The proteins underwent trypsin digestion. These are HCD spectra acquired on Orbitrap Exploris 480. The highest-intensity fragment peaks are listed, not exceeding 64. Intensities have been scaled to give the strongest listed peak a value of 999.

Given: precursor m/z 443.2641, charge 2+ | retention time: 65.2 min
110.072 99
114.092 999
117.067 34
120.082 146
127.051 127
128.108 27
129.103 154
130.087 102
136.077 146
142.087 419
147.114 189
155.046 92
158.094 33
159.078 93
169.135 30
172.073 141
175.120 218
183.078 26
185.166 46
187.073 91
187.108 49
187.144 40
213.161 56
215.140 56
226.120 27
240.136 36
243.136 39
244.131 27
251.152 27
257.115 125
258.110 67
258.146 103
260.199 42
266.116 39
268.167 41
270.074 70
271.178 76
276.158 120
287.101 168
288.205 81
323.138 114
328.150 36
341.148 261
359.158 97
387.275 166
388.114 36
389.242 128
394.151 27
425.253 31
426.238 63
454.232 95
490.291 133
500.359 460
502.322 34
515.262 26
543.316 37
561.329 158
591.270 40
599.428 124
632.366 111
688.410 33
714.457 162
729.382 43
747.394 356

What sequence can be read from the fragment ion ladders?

In neutral form, the 2+ precursor at m/z 443.2641 has a mass of 884.514 Da.

We read the y series from the C-terminus, starting from water plus a proton (19.018):
y1 175.120: +156.102 = R
y2 288.205: +113.085 = L/I
y3 387.275: +99.070 = V
y4 500.359: +113.084 = L/I
y5 599.428: +99.069 = V
y6 714.457: +115.029 = D
From the final y ion to the whole peptide (MH+): 171.06 = a mass that would fit G + N

b series (read from the N-terminus; start 1.007, a proton):
b2 172.073: +171.066 = a mass that would fit G + N
b3 287.101: +115.028 = D

Partial sequence: {171.066}DVLVLR. L is written for L/I.

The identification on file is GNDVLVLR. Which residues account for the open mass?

The gap of 171.066 is GN, calculated 171.064.
Calculated mass 884.508 Da; observed 884.514 Da.

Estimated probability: 99%
Peaks accounted for:
- y1, 175.12
- y2, 288.21
- y3, 387.28
- y4, 500.36
- y5, 599.43
- y6, 714.46
- b2, 172.07
- b3, 287.10
- y1-NH3, 158.09
- y2-NH3, 271.18
- b2-NH3, 155.05
- b3-NH3, 270.07